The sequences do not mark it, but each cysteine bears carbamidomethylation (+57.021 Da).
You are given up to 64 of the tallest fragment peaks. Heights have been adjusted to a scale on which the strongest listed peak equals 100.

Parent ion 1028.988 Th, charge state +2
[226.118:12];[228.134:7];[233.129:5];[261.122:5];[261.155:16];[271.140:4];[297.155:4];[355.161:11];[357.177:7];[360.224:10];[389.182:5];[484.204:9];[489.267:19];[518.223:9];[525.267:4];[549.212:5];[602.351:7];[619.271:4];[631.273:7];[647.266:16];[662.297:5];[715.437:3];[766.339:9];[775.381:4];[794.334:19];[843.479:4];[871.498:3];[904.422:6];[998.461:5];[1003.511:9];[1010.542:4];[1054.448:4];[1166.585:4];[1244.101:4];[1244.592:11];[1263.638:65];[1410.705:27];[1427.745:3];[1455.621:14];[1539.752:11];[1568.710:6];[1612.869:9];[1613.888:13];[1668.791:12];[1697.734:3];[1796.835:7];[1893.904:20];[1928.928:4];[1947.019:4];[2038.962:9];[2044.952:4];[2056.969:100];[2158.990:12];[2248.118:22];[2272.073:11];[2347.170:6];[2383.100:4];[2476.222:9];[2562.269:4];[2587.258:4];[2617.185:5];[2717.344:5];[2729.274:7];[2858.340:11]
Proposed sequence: YPQEEFPYCQLIEVNK - 0.99
Mods: only the fixed ones | Bonds covered: 13 of 15 | Taxon: Nematostella vectensis | Observed mass: 2055.961 Da | Residues the ladder does not order: C9-Q10, N15-K16
Matched peaks: 2056.969 prec, 1263.638 y(10), 1410.705 y(11), 1893.904 y(15), 794.334 b(6), 489.267 y(4), 261.155 y(2), 647.266 b(5), 1455.621 b(11), 1668.791 y(13), 226.118 int. PQ, 1539.752 y(12), 355.161 int. PQE, 360.224 y(3), 766.339 a(6), 484.204 int. PQEE, 518.223 b(4), 602.351 y(5), 631.273 int. PQEEF, 1568.710 b(12), 662.297 int. PYCQL, 233.129 a(2), 389.182 b(3), 549.212 int. PYCQ, 261.122 b(2), 619.271 a(5), 1166.585 y(9), 1054.448 b(8), 775.381 int. PYCQLI, 715.437 y(6), 1697.734 b(13)

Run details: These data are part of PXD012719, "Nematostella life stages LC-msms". The specimen is from Nematostella vectensis. The proteins were cleaved with trypsin. Measurements were performed with Q Exactive as the instrument. Note that fragments of known charge are reported as if singly charged.